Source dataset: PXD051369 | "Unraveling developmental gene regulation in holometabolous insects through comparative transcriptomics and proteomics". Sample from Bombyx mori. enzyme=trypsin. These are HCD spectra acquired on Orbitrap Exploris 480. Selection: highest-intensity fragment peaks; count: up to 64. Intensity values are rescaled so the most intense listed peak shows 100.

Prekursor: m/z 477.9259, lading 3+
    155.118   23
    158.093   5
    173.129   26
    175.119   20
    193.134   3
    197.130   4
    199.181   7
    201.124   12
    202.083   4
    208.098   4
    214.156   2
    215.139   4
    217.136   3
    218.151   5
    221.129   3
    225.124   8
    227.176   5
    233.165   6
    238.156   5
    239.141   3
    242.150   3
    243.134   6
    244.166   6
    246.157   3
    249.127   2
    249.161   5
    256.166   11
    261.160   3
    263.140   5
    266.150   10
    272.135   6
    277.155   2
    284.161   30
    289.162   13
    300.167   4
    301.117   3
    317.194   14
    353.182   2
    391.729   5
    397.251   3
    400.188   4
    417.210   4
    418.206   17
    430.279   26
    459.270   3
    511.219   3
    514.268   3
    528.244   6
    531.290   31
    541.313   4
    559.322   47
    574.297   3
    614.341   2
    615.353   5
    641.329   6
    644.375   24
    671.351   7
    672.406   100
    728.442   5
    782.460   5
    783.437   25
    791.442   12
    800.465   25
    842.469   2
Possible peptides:
  VGDQQLFLIENR	99%
Precursor mass error: +2.9 ppm
Matched intensity: 25%
Cleavages seen: 8 of 11
Fragment ions: y1-NH3 (158.093); y1 (175.119); y4++ (266.150); y2-NH3 (272.135); y2 (289.162); int. GDQ (301.117); b4 (400.188); y3 (418.206); b5-NH3 (511.219); y4-NH3 (514.268); b5 (528.244); y4 (531.290); b6 (641.329); y5 (644.375); y6 (791.442)